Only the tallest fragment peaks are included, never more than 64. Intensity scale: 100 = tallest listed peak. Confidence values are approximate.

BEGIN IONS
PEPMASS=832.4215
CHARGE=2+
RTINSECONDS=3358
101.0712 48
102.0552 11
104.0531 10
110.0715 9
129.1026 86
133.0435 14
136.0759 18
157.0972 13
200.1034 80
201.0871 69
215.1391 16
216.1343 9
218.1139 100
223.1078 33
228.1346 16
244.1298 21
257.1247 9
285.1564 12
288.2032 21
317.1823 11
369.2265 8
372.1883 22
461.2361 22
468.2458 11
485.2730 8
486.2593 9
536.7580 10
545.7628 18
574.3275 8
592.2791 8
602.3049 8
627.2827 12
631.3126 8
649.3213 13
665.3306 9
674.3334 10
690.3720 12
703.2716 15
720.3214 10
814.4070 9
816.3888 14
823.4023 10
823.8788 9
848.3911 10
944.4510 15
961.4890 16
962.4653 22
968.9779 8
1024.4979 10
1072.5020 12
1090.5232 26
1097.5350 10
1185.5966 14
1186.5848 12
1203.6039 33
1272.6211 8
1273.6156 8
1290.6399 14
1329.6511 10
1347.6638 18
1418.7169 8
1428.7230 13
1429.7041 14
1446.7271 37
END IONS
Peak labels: y2+ at 218.11 | y3+ at 317.18 | y5+ at 461.24 | y6+ at 574.33 | b4+ at 486.26 | b5+ at 649.32 | b8+ at 962.47 | b9+ at 1090.52 | b9++ at 545.76 | b10+ at 1203.60 | b10++ at 602.30 | b11+ at 1290.64 | b12+ at 1347.66 | b12++ at 674.33 | b13+ at 1446.73 | y2-H2O+ at 200.10 | y2-NH3+ at 201.09 | b4-H2O+ at 468.25 | b5-H2O+ at 631.31 | b7-H2O+ at 816.39 | b8-H2O+ at 944.45 | b9-H2O+ at 1072.50 | b9-H2O++ at 536.76 | b10-H2O+ at 1185.60 | b10-NH3+ at 1186.58 | b11-H2O+ at 1272.62 | b11-NH3+ at 1273.62 | b12-H2O+ at 1329.65 | b12-H2O++ at 665.33 | b13-H2O+ at 1428.72 | b13-NH3+ at 1429.70 | a1+ at 102.06 | a2+ at 215.14 | int(GV-CO) at 129.10 | int(GV) at 157.10 | int(KD-CO) at 216.13 | int(VQ) at 228.13 | int(KD) at 244.13 | int(QQ) at 257.12 | int(GVQ) at 285.16 | int(SGVQ) at 372.19 | imm Q at 101.07 | imm Y at 136.08
ID: EIKDYGQQQISGVQA
Estimated confidence: 0.99
Not ruled out: nothing close
Mods: none
Elemental formula: C71H114N20O26
Calculated mass: 1662.8213 Da
Matched intensity: 79%
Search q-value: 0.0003
Peptide ends: one end was not made by the enzyme
Order taken from the database: E1-D4, G6-Q8, Q14-A15

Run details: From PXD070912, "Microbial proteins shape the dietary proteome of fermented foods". Conditions of this sample: material: tempeh; extract: SDS lysate, S-Trap tryptic peptides. Protease for the digest: trypsin. Instrument used: Orbitrap Exploris 480. Fragmentation used: HCD.